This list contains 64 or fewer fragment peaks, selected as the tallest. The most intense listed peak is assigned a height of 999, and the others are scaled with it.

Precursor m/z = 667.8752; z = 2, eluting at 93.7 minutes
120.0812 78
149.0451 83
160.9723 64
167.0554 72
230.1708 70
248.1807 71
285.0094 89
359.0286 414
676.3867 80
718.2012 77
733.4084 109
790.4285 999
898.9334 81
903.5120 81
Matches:
  (+229.16)-DFLAGGIAAAIS (medium, 65%)
  something unlisted (very low, 35%)
Explained peaks: 676.3867 (b4), 733.4084 (b5 +G), 790.4285 (b6 +G), 903.5120 (b7 +I), 120.0812 (imm(F)), 230.1708 (tag ion)

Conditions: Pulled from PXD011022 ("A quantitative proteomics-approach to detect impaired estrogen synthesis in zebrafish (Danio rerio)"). Derived from Danio rerio. Sample details: material: liver; time: 21 days exposure. The proteins underwent trypsin digestion. Data acquired on Q Exactive.